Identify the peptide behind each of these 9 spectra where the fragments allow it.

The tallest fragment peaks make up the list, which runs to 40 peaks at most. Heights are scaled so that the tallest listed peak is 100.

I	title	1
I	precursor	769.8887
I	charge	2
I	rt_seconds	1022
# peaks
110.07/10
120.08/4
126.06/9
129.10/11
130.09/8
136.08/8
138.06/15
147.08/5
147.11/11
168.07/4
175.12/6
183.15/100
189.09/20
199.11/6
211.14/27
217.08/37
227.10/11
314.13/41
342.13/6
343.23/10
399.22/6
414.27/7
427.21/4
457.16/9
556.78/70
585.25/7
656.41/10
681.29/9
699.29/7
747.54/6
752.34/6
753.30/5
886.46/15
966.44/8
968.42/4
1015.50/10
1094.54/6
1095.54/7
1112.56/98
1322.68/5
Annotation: 129.10 = y1-H2O, 130.09 = y1-NH3, 147.11 = y1, 183.15 = int. PI-CO, 189.09 = a2, 199.11 = int. EP-CO, 211.14 = int. PI, 217.08 = b2, 227.10 = int. EP, 314.13 = b3, 342.13 = int. PED, 343.23 = y3, 399.22 = a4, 414.27 = y4, 427.21 = b4, 457.16 = int. PEDD, 556.78 = y10^2, 585.25 = int. PEDDK, 656.41 = y6, 699.29 = int. PEDDKN, 886.46 = y8, 1015.50 = y9, 1094.54 = y10-H2O, 1095.54 = y10-NH3, 1112.56 = y10, 1322.68 = y12
Rank 1: SEPIPEDDKNAPVK
Chance of being right: 99%
Bond coverage: 9 of 13 | Organism: Plasmodium falciparum

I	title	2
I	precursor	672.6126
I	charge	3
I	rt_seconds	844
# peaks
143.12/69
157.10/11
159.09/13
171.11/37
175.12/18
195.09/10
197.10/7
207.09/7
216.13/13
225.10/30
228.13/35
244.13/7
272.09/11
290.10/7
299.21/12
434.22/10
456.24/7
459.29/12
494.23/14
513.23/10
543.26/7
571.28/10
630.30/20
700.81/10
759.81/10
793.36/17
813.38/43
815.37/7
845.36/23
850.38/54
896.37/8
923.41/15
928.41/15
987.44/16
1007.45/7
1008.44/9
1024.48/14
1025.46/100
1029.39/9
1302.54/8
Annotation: 159.09 = immonium W, 175.12 = y1, 197.10 = a2, 207.09 = b2-H2O, 225.10 = b2, 494.23 = y9^2, 543.26 = y5, 630.30 = y6, 759.81 = y14^2, 793.36 = y7, 850.38 = y8, 896.37 = y16^2, 987.44 = y9, 1029.39 = b9, 1302.54 = y12
Rank 1: HSSWSEGEEHGYSSGHSR
Chance of being right: 99%
Bond coverage: 9 of 17 | Organism: Homo sapiens

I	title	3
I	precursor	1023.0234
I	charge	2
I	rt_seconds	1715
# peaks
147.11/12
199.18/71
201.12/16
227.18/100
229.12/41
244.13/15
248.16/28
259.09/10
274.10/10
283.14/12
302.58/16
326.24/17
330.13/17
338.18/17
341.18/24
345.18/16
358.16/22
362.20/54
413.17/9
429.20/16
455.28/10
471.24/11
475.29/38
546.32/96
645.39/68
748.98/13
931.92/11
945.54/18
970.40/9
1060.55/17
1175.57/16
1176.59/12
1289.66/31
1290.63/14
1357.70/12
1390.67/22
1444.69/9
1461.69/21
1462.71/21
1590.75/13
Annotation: 147.11 = y1, 199.18 = a2, 201.12 = int. VE-CO, 227.18 = b2, 229.12 = int. VE, 248.16 = y2, 259.09 = int. EE, 326.24 = b3, 330.13 = int. EEA, 345.18 = y3-NH3, 358.16 = int. VEE, 362.20 = y3, 429.20 = int. VEEA, 455.28 = b4, 471.24 = int. IVEE, 475.29 = y4, 546.32 = y5, 645.39 = y6, 945.54 = y9, 1390.67 = y13, 1444.69 = y14-NH3, 1590.75 = y15
Rank 1: LIVEEATNDDNSVVALNTK
Chance of being right: 99%
Bond coverage: 11 of 18 | Organism: Plasmodium falciparum

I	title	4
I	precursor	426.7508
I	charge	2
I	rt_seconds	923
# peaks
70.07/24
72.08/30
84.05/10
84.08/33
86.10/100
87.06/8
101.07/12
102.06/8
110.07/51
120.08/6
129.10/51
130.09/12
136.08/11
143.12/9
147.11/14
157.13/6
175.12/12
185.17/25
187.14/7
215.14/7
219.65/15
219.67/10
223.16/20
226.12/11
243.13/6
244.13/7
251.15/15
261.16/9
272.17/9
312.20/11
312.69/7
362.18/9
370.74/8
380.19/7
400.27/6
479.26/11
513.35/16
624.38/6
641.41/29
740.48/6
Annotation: 72.08 = immonium V, 84.05 = immonium E-H2O, 84.08 = immonium K-NH3, 86.10 = immonium L/I, 87.06 = immonium N, 102.06 = immonium E, 110.07 = immonium H, 129.10 = y1-H2O, 130.09 = y1-NH3, 147.11 = y1, 215.14 = int. IE-CO, 223.16 = a2, 243.13 = int. IE, 244.13 = y2-NH3, 251.15 = b2, 261.16 = y2, 362.18 = b3-H2O, 380.19 = b3, 479.26 = b4
Rank 1: HIEVLNK
Chance of being right: 99%
Bond coverage: 5 of 6 | Organism: Plasmodium falciparum

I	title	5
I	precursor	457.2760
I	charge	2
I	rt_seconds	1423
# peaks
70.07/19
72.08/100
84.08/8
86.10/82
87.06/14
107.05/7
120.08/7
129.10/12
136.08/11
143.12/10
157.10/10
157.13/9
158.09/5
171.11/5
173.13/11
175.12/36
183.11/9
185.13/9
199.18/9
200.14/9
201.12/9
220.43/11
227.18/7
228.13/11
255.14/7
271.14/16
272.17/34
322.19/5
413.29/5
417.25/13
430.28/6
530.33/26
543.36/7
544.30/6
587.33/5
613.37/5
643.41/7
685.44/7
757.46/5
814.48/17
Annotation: 72.08 = immonium V, 86.10 = immonium L/I, 87.06 = immonium N, 129.10 = a2, 157.10 = b2, 158.09 = y1-NH3, 175.12 = y1, 199.18 = int. II-CO, 200.14 = int. NI-CO, 227.18 = int. II, 228.13 = int. NI, 271.14 = b3, 417.25 = y3, 530.33 = y4, 643.41 = y5, 757.46 = y6, 814.48 = y7
Rank 1: VGNIILER
Chance of being right: 99%
Bond coverage: 6 of 7

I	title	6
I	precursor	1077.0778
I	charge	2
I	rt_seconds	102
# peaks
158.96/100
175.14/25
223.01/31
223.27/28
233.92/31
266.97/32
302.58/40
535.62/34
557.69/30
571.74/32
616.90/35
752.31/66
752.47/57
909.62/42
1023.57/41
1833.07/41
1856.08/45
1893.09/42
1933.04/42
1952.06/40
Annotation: none made
Rank 1: unassigned

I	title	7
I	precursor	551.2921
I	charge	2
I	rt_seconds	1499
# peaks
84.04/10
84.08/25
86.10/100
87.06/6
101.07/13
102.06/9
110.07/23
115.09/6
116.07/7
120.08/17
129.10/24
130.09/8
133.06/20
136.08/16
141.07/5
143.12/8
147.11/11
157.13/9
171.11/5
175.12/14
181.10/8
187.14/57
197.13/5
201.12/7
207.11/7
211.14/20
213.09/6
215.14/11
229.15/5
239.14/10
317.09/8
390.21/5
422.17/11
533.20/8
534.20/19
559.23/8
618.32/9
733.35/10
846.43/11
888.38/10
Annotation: none made
Rank 1: unidentified

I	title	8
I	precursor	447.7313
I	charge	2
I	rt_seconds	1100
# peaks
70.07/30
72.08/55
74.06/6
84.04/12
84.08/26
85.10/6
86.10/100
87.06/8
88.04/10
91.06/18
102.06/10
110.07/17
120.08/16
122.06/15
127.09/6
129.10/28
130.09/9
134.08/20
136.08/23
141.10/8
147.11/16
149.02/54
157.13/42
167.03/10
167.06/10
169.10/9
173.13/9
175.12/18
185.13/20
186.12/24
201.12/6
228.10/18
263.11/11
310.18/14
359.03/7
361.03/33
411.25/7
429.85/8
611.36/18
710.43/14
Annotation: 72.08 = immonium V, 84.04 = immonium E-H2O, 84.08 = immonium K-NH3, 86.10 = immonium L/I, 87.06 = a1, 102.06 = immonium E, 129.10 = y1-H2O, 130.09 = y1-NH3, 136.08 = immonium Y, 147.11 = y1, 186.12 = a2, 310.18 = y2
Rank 1: NVEEIYK
Chance of being right: 30%
Not ruled out: other (70%)

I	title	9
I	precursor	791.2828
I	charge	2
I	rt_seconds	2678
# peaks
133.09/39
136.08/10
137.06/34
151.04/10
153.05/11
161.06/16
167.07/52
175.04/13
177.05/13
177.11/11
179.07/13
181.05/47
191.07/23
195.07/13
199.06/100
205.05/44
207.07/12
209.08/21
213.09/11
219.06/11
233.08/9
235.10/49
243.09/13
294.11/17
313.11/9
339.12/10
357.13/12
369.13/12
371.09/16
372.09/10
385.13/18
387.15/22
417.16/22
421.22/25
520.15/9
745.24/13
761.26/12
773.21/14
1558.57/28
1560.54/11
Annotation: none made
Rank 1: no peptide assigned

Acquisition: The sample derives from Plasmodium falciparum D10. Conditions of this sample: strain: D10; material: asexual erythrocytic stage parasites (saponin-isolated); treatment: anti-HA immunoprecipitation; medium: RPMI1640-albumax in human erythrocytes; time: asynchronous culture; extract: anti-HA immunoprecipitate, in-gel trypsin digest. The proteins underwent trypsin digestion. Spectra were acquired by HCD fragmentation; the instrument was Q Exactive HF.